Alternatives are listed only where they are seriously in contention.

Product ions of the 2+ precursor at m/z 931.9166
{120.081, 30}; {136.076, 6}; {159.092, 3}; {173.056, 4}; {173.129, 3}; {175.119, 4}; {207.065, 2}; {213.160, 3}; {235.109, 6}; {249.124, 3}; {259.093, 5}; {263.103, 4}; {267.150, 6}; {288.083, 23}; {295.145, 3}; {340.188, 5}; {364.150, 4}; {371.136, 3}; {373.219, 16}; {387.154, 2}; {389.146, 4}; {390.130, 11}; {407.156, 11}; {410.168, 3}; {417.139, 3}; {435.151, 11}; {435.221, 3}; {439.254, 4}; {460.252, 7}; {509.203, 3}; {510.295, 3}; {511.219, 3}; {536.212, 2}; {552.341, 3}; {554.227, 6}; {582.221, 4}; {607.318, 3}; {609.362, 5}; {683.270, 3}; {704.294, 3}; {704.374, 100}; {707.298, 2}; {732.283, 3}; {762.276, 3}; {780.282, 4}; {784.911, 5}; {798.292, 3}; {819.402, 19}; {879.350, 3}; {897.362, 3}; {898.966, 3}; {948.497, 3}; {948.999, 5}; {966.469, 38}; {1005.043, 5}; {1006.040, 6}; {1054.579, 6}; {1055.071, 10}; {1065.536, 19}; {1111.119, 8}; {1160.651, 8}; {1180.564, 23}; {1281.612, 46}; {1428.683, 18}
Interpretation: GDDFFTDVFDPFSPTR
Estimated confidence: 99%
PTMs: none; Chemical formula: C86H115N19O28; Matched intensity: 75%; Measured neutral mass: 1861.819 Da; Order not fixed by the main ion series: G1-D2, P14-T15
Fragment assignments:
F immonium: 120.08
b(2): 173.06
y(1): 175.12
FS internal: 235.11
FT internal: 249.12
DF internal: 263.10
FF-CO internal: 267.15
b(3): 288.08
FF internal: 295.15
FTD internal: 364.15
y(3): 373.22
a(4): 407.16
b(4)-H2O: 417.14
b(4): 435.15
y(4): 460.25
DFFT internal: 511.22
a(5): 554.23
b(5): 582.22
y(5): 607.32
b(6): 683.27
y(6): 704.37
b(7)-H2O: 780.28
b(7): 798.29
y(7): 819.40
b(8)-H2O: 879.35
b(8): 897.36
y(8): 966.47
y(9): 1065.54
y(10): 1180.56
y(11): 1281.61
y(12): 1428.68

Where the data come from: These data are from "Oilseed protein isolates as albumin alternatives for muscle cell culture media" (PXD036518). Sample conditions: organism: Brassica napus; material: rapeseed protein isolate; extract: alkaline extraction, acid precipitation, soluble at pH 7.2, ultrafiltration 3 kDa. Digestion protease: trypsin. Acquisition details: instrument Orbitrap Exploris 480, fragmentation HCD.